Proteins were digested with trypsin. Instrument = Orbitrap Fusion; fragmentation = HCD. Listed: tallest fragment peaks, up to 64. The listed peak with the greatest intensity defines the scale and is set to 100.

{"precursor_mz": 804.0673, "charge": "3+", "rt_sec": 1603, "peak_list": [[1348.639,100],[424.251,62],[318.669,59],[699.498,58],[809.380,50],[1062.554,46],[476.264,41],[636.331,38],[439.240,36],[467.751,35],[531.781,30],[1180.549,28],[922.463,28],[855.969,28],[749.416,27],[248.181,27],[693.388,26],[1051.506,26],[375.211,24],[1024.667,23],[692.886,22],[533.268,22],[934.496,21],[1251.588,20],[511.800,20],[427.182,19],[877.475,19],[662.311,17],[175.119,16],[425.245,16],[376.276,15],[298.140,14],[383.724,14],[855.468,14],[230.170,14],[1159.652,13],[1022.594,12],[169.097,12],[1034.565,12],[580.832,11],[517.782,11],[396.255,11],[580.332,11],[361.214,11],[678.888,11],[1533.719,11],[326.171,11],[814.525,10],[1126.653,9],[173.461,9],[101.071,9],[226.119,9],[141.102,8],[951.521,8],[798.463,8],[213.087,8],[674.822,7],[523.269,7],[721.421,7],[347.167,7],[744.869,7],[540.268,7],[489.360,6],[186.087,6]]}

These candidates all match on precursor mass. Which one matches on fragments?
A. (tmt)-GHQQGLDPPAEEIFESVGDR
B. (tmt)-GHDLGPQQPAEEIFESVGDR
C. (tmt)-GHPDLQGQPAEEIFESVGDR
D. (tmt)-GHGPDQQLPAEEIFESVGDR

Candidate C, (tmt)-GHPDLQGQPAEEIFESVGDR. Number of matched b and y ions: 15 for A, 17 for B, 24 for C and 15 for D.

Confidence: 0.99
Fragment annotation:
y1	175.119
y3	347.167
y5	533.268
y6	662.311
y7	809.380
y8	922.463
y9	1051.506
y10	1180.549
y11	1251.588
y12	1348.639
y12^2	674.822
y14	1533.719
b2	424.251
b4	636.331
b4^2	318.669
b5	749.416
b5^2	375.211
b6	877.475
b6^2	439.240
b7	934.496
b7^2	467.751
b8	1062.554
b8^2	531.781
b12^2	744.869
b8-NH3^2	523.269
a2	396.255
a5	721.421
a8	1034.565
int. PA-CO	141.102
int. PA	169.097
int. QG	186.087
int. PD	213.087
int. QP	226.119
int. PAE	298.140
int. PDL	326.171
int. PAEE	427.182
int. PAEEI	540.268
imm(Q)	101.071
whole tag	230.170